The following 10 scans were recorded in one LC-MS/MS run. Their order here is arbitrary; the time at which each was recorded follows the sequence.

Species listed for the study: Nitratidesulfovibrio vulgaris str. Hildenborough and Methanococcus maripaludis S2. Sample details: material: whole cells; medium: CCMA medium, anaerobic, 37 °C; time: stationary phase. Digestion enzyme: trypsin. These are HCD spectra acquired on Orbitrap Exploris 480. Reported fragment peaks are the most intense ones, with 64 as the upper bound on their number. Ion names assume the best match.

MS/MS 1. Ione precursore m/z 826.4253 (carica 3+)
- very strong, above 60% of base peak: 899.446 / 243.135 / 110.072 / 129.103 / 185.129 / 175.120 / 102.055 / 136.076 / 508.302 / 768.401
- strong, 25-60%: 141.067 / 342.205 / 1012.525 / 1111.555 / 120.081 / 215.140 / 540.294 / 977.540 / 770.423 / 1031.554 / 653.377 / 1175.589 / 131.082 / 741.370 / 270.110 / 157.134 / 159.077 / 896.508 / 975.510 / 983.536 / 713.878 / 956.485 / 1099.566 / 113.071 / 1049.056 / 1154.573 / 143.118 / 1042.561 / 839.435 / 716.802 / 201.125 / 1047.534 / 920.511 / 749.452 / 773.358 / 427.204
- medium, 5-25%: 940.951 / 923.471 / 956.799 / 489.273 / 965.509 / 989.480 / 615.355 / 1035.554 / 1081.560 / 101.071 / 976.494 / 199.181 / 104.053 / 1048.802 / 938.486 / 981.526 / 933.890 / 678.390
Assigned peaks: y1 (175.12); y3 (427.20); y4 (540.29); y5 (653.38); y6 (768.40); y7 (899.45); y8 (1012.53); y9 (1175.59); y15++ (940.95); y18++ (1111.56); y18+++ (741.37); b2 (185.13); b10-H2O (1099.57); a2 (157.13); int. DIL (342.21); imm. Q (101.07); imm. M (104.05); imm. H (110.07); imm. Y (136.08)
Best candidate: LAAPMLKNDYGQYLMDILHDR (0.99)
Recorded at 41.8 min

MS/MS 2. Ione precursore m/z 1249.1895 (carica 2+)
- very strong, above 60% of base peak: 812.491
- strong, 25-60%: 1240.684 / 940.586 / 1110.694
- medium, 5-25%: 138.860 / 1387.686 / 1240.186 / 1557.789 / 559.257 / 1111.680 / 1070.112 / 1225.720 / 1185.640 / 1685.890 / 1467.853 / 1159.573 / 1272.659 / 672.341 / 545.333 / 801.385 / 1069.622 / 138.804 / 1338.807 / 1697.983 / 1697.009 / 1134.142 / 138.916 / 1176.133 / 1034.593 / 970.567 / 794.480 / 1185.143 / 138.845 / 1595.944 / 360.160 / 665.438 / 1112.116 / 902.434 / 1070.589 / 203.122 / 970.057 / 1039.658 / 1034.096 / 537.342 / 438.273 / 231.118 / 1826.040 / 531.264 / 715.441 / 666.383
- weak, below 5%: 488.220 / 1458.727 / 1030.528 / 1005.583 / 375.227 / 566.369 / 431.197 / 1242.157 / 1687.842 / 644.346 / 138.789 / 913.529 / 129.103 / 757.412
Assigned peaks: y3 (375.23); y5 (545.33); y7 (715.44); y8 (812.49); y9 (940.59); y10 (1039.66); y11 (1110.69); y12 (1225.72); y13 (1338.81); y14 (1467.85); y15 (1595.94); y16 (1697.01); y17 (1826.04); y17++ (913.53); y18++ (970.06); y19++ (1005.58); y20++ (1034.10); y21++ (1069.62); y22++ (1134.14); b2 (231.12); b3 (360.16); b4 (431.20); b5 (488.22); b6 (559.26); b7 (672.34); b8 (801.39); b9 (902.43); b10 (1030.53); b11 (1159.57); b12 (1272.66); b13 (1387.69); b14 (1458.73); b15 (1557.79); b16 (1685.89); b23++ (1176.13); y1-H2O (129.10); y8-H2O (794.48); a2 (203.12); a6 (531.26); a7 (644.35); precursor-H2O++ (1240.19); precursor-NH3++ (1240.68); int. PGLGL (438.27); int. PGLGLV (537.34); y18++ iso1 (970.57); y20++ iso1 (1034.59)
Best candidate: MVEAGALETKEIDAVKPGLGLVEK (0.99)
Recorded at 29.7 min

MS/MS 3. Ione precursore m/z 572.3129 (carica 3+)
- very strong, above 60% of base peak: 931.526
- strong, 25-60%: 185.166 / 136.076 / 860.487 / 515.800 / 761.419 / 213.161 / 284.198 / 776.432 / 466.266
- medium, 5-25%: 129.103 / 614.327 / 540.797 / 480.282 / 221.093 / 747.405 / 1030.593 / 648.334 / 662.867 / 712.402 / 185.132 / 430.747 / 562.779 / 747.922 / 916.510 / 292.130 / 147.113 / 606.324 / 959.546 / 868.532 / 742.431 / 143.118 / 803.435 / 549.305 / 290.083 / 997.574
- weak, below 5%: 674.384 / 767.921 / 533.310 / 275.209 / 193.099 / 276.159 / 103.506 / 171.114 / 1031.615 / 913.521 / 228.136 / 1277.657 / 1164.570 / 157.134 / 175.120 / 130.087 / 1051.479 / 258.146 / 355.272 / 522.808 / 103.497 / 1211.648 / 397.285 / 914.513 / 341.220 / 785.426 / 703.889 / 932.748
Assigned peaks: y1 (147.11); y2 (275.21); y9++ (549.31); y10 (1211.65); y10++ (606.32); y11++ (662.87); y12++ (712.40); y13++ (747.92); y14++ (776.43); b2 (221.09); b3 (292.13); y1-H2O (129.10); y1-NH3 (130.09); y6-NH3 (742.43); y12-NH3++ (703.89); y14-NH3++ (767.92); a2 (193.10); int. GAV (228.14); int. AVL (284.20); int. GAVL (341.22); int. IIK (355.27); imm. Y (136.08)
Best candidate: YGAVLNHNSEEIIKK (0.99)
Recorded at 15.0 min

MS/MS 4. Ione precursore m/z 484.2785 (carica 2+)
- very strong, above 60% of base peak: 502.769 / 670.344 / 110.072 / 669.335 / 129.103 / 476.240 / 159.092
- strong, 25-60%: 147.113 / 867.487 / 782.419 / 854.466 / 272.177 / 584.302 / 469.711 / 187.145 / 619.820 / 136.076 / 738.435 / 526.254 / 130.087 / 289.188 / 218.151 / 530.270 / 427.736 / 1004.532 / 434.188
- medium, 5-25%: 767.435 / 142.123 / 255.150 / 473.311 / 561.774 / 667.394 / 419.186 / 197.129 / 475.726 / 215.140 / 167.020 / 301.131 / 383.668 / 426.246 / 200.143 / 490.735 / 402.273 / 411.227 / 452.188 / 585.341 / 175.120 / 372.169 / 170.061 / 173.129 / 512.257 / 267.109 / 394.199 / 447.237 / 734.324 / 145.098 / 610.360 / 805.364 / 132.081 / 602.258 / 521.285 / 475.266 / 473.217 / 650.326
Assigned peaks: y1 (147.11); y3 (411.23); y6 (767.44); y7 (854.47); y7++ (427.74); y1-H2O (129.10); y1-NH3 (130.09); y3-NH3 (394.20); a2 (173.13); imm. Y (136.08)
Best candidate: LSDKIYTK (0.99)
Probable co-eluting peptide: ITAYHEAGHALAAK/3 at m/z 484.93, with b2 (215.14); y2 (218.15); y3 (289.19); y4 (402.27); y5 (473.31); y7 (667.39); y10 (1004.53)
Recorded at 10.8 min

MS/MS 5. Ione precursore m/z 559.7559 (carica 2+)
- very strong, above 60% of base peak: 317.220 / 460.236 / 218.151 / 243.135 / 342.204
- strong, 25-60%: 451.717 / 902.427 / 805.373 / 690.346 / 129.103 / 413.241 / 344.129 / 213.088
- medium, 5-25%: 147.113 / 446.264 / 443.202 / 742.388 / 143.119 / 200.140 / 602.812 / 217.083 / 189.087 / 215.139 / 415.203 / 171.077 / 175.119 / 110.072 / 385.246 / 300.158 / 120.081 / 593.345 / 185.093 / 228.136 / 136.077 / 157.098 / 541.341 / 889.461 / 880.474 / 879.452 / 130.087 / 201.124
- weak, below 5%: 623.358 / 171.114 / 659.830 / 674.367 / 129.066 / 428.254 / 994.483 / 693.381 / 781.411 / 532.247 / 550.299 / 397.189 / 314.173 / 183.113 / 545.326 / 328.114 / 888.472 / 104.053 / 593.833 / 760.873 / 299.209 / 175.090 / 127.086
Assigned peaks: y1 (175.12); y4 (460.24); y6 (690.35); y7 (805.37); y8 (902.43); y8++ (451.72); b2 (217.08); a2 (189.09); int. DPD (328.11); int. PDM (344.13); imm. M (104.05)
Best candidate: TDPDMVPGMR (0.99)
Recorded at 21.0 min

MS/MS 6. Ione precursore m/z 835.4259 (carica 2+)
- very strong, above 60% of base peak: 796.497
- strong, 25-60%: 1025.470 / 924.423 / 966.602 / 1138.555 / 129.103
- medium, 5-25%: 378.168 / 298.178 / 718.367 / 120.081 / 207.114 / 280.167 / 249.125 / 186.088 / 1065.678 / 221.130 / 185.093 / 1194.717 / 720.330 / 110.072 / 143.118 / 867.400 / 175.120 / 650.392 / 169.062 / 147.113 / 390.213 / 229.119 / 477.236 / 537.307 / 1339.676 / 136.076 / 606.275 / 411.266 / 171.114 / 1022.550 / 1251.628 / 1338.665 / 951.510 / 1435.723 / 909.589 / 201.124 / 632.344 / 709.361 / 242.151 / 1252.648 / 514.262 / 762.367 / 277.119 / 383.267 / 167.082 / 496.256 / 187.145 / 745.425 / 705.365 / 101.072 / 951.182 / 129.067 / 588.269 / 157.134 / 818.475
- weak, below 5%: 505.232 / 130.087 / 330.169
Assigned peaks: y1 (175.12); y3 (390.21); y6 (720.33); y7 (867.40); y8 (924.42); y9 (1025.47); y10 (1138.56); y11 (1251.63); y12 (1338.67); y13 (1435.72); y13++ (718.37); y13-H2O++ (709.36); a2 (207.11); int. PSL-H2O (280.17); int. PSL (298.18); imm. Q (101.07); imm. F (120.08); y12 iso1 (1339.68)
Best candidate: SFPSLLTGFTNDSQR (0.90)
Probable co-eluting peptide: TFEVEVGIPPASALIK/2 at m/z 835.98, with y1 (147.11); b2 (249.13); b3 (378.17); b4 (477.24); b7 (762.37); y8 (796.50); y10 (966.60); y11 (1065.68); y12 (1194.72)
Recorded at 38.2 min

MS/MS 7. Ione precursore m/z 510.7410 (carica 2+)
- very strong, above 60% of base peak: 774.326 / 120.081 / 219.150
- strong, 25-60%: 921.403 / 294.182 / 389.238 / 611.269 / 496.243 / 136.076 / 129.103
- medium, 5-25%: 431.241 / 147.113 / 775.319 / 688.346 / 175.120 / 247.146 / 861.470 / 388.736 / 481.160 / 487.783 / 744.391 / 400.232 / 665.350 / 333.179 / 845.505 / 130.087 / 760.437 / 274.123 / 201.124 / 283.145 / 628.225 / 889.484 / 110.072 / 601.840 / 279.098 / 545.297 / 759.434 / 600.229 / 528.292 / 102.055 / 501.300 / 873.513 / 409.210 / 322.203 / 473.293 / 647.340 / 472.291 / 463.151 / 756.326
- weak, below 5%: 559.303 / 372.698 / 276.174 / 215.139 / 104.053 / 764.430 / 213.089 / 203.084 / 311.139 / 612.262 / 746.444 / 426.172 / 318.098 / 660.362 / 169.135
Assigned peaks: y1 (147.11); y2 (294.18); y3 (409.21); y4 (496.24); y5 (611.27); y6 (774.33); y7 (921.40); b2 (247.15); y1-H2O (129.10); y1-NH3 (130.09); y2-H2O (276.17); y6-H2O (756.33); a2 (219.15); int. YD (279.10); int. FY-CO (283.15); int. FY (311.14); int. YDSD (481.16); imm. F (120.08); imm. Y (136.08)
Best candidate: VFYDSDFK (0.99)
Probable co-eluting peptide: RLTGMEVPTELER/3 at m/z 510.94, with y1 (175.12); b5 (559.30); y5 (647.34); b6 (688.35); y6 (744.39)
Recorded at 24.5 min

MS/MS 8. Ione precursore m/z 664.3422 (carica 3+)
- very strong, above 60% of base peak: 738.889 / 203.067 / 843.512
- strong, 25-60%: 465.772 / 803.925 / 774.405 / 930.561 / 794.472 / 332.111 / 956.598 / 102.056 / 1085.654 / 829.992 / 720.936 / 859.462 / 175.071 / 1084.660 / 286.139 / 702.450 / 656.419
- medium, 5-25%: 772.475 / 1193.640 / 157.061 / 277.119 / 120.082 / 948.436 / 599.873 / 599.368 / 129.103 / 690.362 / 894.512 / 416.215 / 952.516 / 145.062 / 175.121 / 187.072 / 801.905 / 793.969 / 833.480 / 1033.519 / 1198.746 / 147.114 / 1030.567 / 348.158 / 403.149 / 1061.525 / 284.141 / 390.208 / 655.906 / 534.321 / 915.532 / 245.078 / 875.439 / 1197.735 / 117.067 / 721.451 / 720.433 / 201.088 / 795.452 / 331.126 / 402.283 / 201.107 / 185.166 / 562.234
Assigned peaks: y1 (147.11); y7 (915.53); y8 (1030.57); y9 (1193.64); y10++ (690.36); y11++ (738.89); y12++ (774.41); y14++ (859.46); b2 (145.06); b4 (331.13); y1-H2O (129.10); a2 (117.07); int. PWYD (562.23); imm. E (102.06)
Best candidate: SGEGLAPWYDWLREALK (0.99)
Recorded at 52.3 min

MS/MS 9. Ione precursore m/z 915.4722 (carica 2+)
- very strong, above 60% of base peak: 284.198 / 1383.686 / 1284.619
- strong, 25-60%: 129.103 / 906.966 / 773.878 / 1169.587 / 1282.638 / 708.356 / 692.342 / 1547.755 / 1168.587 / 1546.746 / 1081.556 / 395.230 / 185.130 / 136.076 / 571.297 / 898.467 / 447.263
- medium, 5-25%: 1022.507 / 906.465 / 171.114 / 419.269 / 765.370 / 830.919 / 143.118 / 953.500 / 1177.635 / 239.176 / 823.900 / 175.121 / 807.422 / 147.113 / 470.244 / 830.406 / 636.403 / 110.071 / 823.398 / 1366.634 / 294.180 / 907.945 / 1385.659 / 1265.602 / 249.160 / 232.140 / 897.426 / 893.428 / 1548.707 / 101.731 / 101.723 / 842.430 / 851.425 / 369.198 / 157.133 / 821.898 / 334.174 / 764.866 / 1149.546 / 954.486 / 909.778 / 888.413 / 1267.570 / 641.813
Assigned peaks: y1 (147.11); y2 (294.18); y3 (395.23); y5 (636.40); y8 (953.50); y10 (1081.56); y11 (1168.59); y12 (1282.64); y12++ (641.81); y13 (1383.69); y13++ (692.34); y14 (1546.75); y14++ (773.88); y15++ (830.41); b2 (171.11); b3 (284.20); b4 (447.26); b16++ (842.43); y1-H2O (129.10); y12-NH3 (1265.60); y13-NH3 (1366.63); y14-H2O++ (764.87); y14-NH3++ (765.37); y15-NH3++ (821.90); a2 (143.12); a4 (419.27); precursor-H2O++ (906.47); precursor-NH3++ (906.97); imm. Y (136.08); y14 iso1 (1547.76)
Best candidate: GIIYTNSGASDDKITFK (0.99)
Probable co-eluting peptide: LAVYVDFNTVHTTHGR/2 at m/z 915.47, with y1 (175.12); b2 (185.13); y2 (232.14); y3 (369.20); y5 (571.30); y6 (708.36); y7 (807.42); y10 (1169.59); y11 (1284.62)
Recorded at 24.2 min

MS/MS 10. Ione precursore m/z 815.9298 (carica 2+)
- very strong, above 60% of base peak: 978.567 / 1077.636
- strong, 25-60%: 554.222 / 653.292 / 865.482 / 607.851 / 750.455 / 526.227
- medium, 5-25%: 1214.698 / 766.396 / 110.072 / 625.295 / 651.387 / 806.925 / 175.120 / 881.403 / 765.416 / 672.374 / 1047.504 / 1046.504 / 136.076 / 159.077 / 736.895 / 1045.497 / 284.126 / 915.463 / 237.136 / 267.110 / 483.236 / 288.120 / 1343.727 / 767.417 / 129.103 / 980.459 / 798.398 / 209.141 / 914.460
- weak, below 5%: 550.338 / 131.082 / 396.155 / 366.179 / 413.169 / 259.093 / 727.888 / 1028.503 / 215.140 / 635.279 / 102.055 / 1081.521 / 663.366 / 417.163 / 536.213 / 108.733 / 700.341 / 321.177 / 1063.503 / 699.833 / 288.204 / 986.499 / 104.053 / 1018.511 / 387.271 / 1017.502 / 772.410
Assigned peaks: y1 (175.12); y2 (288.20); y3 (387.27); y4 (550.34); y5 (651.39); y6 (750.46); y7 (865.48); y8 (978.57); y9 (1077.64); y10 (1214.70); y10++ (607.85); y11 (1343.73); y11++ (672.37); y12++ (736.90); y13++ (772.41); b2 (159.08); b3 (288.12); b4 (417.16); b5 (554.22); b6 (653.29); b8 (881.40); b10 (1081.52); y11-H2O++ (663.37); y12-H2O++ (727.89); b5-H2O (536.21); b6-H2O (635.28); b10-H2O (1063.50); a2 (131.08); a5 (526.23); a6 (625.30); precursor-H2O++ (806.93); int. HV-CO (209.14); int. HV (237.14); int. EE (259.09); int. EH (267.11); int. EHV (366.18); int. EEH (396.16); imm. E (102.06); imm. H (110.07); imm. Y (136.08)
Best candidate: SAEEHVIDVTYVIR (0.99)
Probable co-eluting peptide: EISGRLEEMPGEEGYPAYLSSK/3 at m/z 814.73, with y3 (321.18); y7 (765.42); b8 (914.46); b9 (1045.50)
Recorded at 28.2 min